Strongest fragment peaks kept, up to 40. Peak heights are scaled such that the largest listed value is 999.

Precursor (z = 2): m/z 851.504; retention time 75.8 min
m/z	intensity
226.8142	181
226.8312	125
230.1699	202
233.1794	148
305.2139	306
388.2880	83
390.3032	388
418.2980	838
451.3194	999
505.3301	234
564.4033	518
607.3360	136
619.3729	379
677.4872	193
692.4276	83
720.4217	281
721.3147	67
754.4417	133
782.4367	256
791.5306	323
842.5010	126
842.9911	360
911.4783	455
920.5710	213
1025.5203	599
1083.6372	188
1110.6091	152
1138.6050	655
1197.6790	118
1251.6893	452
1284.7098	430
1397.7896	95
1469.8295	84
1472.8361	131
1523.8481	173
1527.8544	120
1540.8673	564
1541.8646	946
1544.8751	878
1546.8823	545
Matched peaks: 451.3194 (y1+ +K[+304.2071]), 564.4033 (y2+ +L), 677.4872 (y3+ +L), 791.5306 (y4+ +N), 920.5710 (y5+ +E), 1083.6372 (y6+ +Y), 1197.6790 (y7+ +N), 1284.7098 (y8+ +S), 418.2980 (b1+ +[+304.2071]-I), 505.3301 (b2+ +S), 619.3729 (b3+ +N), 782.4367 (b4+ +Y), 911.4783 (b5+ +E), 1025.5203 (b6+ +N), 1138.6050 (b7+ +L), 1251.6893 (b8+ +L), 390.3032 (a1+), 754.4417 (a4+), 1110.6091 (a7+), 842.5010 (parent-H2O++), 842.9911 (parent-NH3++), 305.2139 (tag ion)
Proposed peptide: [+304.2071]-ISNYENLLK[+304.2071] - 0.99
PTMs: a TMTpro tag on the N-terminus and a TMTpro tag on K9 | Elemental formula: C65[13C]14H130N14[15N]4O22 | Calculated monoisotopic mass: 1700.9958 Da | Intensity explained: 63% | Backbone bonds with an ion: 8 of 8 | Order taken from the database: none

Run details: The sample material stems from Bdellovibrio bacteriovorus HD100. The sample: strain: HD100 and K-12 MG1655; material: cell pellet; genotype: wild type; medium: Ca/HEPES buffer. Protease: trypsin. For these measurements the instrument was Orbitrap Fusion Lumos.